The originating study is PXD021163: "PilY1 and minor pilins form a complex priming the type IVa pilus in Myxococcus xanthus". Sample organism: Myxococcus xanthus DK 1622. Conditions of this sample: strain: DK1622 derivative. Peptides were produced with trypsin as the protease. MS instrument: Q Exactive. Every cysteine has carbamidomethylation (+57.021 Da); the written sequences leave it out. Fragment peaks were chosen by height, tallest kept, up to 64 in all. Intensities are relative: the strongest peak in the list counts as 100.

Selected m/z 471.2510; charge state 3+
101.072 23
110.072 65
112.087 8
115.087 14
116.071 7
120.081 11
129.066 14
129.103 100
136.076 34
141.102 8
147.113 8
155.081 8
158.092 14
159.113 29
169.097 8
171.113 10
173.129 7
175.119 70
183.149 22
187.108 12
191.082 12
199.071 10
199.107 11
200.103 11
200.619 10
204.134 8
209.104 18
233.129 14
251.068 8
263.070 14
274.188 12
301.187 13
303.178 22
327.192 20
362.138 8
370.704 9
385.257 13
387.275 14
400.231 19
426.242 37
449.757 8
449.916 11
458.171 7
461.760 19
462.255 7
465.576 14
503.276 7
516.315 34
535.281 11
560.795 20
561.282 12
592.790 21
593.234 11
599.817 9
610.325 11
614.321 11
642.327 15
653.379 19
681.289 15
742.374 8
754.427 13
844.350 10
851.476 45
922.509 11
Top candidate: KVDM(+15.99)APTHEVLR - secure
Chemical formula: C60H102N18O19S; Backbone bonds with an ion: 10 of 11; From protein: Lipoprotein (MXAN_2792, Q1D8L4); Position in protein: 236-247; Protein's organism: Myxococcus xanthus; Precursor neutral mass: 1410.731 Da
Labelled peaks: {"y1": 175.119, "y3": 387.275, "y4": 516.315, "y5": 653.379, "y5²⁺": 327.192, "y6": 754.427, "y7": 851.476, "y7²⁺": 426.242, "y8": 922.509, "y8²⁺": 461.760, "y9²⁺": 535.281, "y10²⁺": 592.790, "y11²⁺": 642.327, "y1-NH3": 158.092, "y9-CH4SO²⁺": 503.276, "y10-CH4SO²⁺": 560.795, "y11-CH4SO²⁺": 610.325, "precursor-CH4SO³⁺": 449.916, "precursor-NH3³⁺": 465.576, "internal-VDM(+15.99)": 362.138, "imm H": 110.072, "imm R-NH3": 112.087}